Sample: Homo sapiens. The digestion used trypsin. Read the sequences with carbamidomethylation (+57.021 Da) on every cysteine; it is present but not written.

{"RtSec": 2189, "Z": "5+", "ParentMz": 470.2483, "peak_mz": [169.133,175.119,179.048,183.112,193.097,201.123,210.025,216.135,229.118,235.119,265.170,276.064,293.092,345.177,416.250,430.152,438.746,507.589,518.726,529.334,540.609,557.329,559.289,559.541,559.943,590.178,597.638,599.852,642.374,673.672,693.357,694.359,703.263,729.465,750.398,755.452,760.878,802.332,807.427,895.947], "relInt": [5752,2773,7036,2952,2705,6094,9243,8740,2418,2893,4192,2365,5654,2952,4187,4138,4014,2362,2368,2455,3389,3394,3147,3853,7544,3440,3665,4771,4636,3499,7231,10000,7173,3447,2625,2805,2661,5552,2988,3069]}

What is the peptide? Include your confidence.
ISKEVLAGRPLFPHVLCHNC (confidence 0.98)

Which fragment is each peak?
y1	179.048
y2	293.092
y3	430.152
y4	590.178
y5	703.263
y6	802.332
y8++	518.726
y14+++	559.943
y15++	895.947
y15+++	597.638
y17+++	673.672
b2	201.123
b5	557.329
y2-NH3	276.064
b2-H2O	183.112
a5	529.334
internal-SKE	345.177